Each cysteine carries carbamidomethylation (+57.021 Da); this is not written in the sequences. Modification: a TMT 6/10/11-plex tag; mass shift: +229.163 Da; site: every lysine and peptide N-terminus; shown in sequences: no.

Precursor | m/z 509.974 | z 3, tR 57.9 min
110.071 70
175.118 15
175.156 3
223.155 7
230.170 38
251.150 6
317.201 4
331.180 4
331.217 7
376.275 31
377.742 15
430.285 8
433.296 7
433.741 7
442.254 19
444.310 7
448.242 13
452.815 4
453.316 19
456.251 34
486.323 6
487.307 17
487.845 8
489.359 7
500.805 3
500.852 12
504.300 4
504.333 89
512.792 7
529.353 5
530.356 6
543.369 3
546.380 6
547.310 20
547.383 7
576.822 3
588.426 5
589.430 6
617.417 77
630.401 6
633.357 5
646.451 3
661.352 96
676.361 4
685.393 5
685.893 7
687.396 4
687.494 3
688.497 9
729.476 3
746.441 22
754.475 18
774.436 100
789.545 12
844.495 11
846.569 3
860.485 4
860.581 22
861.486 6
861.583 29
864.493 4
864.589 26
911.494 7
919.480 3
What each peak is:
y1 +K: 376.275
y2 +Q: 504.333
y3 +I: 617.417
y4 +H: 754.475
y4++: 377.742
b1 +S: 317.201
b2 +M: 448.242
b3 +V: 547.310
b4 +N: 661.352
b5 +L: 774.436
b6 +H: 911.494
b6++: 456.251
b7++ +I: 512.792
b8++ +Q: 576.822
y2-H2O: 486.323
y2-NH3: 487.307
a4: 633.357
a5: 746.441
precursor-NH3+++: 504.300
internal-LH-CO: 223.155
internal-LH: 251.150
imm. H: 110.071
whole tag: 230.170
Peptide call: SMVNLHIQK, probability 0.99
Monoisotopic mass: 1526.9009 Da | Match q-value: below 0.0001 | Protein: CDGSH iron-sulfur domain-containing protein 2 (CISD1, A0ABI7Z8T9) | Residues: 139-147 | Organism: Felis catus

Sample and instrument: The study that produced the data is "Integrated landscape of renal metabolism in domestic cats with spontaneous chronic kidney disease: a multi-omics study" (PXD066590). The sample material stems from Felis catus. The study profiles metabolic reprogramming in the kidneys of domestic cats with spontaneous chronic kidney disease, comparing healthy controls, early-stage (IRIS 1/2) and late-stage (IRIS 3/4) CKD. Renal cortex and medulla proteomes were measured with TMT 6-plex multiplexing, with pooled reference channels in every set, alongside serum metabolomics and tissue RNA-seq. Experimental condition: material: kidney cortex. The protease used was trypsin. Analysis was carried out on Orbitrap Fusion Lumos.